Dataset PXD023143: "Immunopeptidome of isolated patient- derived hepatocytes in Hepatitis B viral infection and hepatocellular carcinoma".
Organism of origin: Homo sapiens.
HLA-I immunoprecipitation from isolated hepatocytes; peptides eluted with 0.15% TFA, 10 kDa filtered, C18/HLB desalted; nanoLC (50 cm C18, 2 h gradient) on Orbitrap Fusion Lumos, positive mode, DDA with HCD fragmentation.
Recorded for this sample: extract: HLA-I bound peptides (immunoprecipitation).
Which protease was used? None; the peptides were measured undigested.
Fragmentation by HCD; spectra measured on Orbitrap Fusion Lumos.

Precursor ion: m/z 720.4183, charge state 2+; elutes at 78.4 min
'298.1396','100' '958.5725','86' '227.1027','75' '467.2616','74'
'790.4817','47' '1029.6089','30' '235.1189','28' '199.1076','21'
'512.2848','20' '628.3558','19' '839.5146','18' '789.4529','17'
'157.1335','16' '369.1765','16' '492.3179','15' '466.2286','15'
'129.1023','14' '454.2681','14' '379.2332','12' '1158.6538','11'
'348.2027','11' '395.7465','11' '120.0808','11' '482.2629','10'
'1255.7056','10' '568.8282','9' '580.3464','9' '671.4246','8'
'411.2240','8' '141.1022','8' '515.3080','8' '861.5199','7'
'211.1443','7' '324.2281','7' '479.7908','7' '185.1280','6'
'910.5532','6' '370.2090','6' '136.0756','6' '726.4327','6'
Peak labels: 370.2090 y3; 467.2616 y4; 580.3464 y5; 790.4817 y7; 395.7465 y7^2; 861.5199 y8; 958.5725 y9; 479.7908 y9^2; 1029.6089 y10; 515.3080 y10^2; 1158.6538 y11; 1255.7056 y12; 628.3558 y12^2; 185.1280 b2; 411.2240 b4; 482.2629 b5; 157.1335 a2; 454.2681 a5; 199.1076 internal-PE-CO; 211.1443 internal-LP; 227.1027 internal-PE; 235.1189 internal-PH; 298.1396 internal-PEA; 324.2281 internal-PLL; 348.2027 internal-LPH; 369.1765 internal-EAPA; 379.2332 internal-PAPL; 466.2286 internal-PEAPA; 492.3179 internal-PAPLL; 671.4246 internal-PLLPHI
Peptide call: ALPEAPAPLLPHIT (99%)
PTMs: none; Molecular formula: C68H110N16O18; Calculated monoisotopic mass: 1438.8184 Da; Mass error: +2.5 ppm; Backbone bonds with an ion: 9 of 13; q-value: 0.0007; Species: Homo sapiens; Observed mass: 1438.822 Da; Stretches of unproven order: A1-L2, P8-L9, H12-T14